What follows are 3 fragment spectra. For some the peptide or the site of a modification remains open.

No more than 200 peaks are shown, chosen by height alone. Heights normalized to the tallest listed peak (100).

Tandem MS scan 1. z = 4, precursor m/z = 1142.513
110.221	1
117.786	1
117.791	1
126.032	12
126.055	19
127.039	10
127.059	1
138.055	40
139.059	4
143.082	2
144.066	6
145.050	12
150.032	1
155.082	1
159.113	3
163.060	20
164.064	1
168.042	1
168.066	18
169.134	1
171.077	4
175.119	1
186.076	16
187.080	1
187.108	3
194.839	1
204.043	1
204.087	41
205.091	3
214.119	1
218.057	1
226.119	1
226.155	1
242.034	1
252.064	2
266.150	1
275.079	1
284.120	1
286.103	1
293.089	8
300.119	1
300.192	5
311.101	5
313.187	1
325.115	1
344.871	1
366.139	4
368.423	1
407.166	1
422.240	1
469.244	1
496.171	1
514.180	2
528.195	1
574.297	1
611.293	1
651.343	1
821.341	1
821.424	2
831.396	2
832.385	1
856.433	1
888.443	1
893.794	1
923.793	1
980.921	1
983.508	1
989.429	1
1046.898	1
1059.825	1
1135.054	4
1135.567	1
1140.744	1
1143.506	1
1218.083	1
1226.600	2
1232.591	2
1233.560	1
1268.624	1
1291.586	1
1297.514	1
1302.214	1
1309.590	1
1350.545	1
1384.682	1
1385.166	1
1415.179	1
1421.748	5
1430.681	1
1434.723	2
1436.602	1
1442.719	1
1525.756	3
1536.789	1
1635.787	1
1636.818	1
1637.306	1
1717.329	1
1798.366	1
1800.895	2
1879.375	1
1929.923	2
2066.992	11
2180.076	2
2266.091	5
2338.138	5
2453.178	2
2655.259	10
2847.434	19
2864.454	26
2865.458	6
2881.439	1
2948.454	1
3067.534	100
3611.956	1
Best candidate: SVLIN[Glycan:HexNAc2Hex8]ASIHEYTDYTQVSSPITNRR
Est. probability: 0.90
Fragment matches:
- y12, 1421.748
- y15 +YTD, 1800.895
- y16 +E, 1929.923
- y17 +H, 2066.992
- y18 +I, 2180.076
- y20 +AS, 2338.138
- y21^2 +N, 1226.600
- b2 +SV, 187.108
- b3 +L, 300.192
- a2, 159.113
- oxonium HexNAc fragment, 138.055
- oxonium HexNAc fragment, 144.066
- oxonium HexNAc-2H2O, 168.066
- oxonium HexNAc-H2O, 186.076
- oxonium HexNAc, 204.087
- oxonium HexHexNAc, 366.139
- Y0, 2864.454
- Y1, 3067.534
- oxonium HexNAc fragment M+1, 139.059
- oxonium HexNAc-H2O M+1, 187.080
- oxonium HexNAc M+1, 205.091
- Y0 M+1, 2865.458

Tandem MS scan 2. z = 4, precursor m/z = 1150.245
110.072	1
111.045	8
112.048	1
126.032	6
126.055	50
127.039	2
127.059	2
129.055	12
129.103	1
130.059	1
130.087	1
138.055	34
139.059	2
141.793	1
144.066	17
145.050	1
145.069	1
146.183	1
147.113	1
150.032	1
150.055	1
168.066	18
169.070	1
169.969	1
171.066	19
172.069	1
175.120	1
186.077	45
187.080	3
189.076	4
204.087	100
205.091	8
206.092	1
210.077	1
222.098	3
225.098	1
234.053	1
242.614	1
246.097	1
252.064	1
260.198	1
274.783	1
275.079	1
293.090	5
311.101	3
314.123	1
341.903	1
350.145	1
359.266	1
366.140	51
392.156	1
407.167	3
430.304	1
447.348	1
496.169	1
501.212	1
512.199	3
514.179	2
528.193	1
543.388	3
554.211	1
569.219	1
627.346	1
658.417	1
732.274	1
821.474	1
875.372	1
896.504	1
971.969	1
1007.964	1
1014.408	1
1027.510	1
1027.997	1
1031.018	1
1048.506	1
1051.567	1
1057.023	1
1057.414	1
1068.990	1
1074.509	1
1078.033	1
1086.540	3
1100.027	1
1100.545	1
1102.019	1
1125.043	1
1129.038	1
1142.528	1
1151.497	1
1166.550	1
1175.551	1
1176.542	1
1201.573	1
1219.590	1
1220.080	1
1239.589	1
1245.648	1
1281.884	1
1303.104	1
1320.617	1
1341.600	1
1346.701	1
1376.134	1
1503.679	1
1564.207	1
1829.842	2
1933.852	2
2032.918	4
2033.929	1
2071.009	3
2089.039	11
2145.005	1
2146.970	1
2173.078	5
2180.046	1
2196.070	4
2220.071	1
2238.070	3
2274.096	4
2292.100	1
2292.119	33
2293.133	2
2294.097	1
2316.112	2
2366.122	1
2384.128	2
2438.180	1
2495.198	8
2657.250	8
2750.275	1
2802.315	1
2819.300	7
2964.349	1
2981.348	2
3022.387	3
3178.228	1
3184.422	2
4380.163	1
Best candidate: unidentified

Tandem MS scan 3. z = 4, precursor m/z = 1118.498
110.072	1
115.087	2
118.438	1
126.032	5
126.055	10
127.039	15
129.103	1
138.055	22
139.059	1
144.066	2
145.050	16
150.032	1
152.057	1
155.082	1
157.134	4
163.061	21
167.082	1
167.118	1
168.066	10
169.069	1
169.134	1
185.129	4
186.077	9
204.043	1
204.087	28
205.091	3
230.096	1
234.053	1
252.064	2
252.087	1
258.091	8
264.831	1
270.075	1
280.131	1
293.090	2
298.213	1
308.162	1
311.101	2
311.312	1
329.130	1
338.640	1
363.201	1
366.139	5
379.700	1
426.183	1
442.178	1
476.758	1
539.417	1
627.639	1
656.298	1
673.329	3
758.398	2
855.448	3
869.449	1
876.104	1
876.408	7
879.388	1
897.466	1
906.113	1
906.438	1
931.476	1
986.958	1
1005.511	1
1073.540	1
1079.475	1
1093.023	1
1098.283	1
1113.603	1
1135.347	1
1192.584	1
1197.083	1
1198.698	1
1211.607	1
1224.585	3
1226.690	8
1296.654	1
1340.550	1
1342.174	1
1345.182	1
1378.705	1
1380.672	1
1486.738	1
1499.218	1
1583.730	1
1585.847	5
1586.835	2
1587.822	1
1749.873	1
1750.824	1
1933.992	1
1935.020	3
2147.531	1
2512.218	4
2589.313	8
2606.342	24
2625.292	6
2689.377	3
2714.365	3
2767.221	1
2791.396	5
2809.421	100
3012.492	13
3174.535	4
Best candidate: unidentified

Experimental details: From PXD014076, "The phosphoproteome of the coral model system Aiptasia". Organism(s): Exaiptasia diaphana. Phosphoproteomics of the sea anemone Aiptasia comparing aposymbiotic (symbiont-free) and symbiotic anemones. The protein sample was treated with trypsin for digestion. These are deconvoluted peaks, so an ion of higher charge, the precursor included, can appear at its 1+ m/z.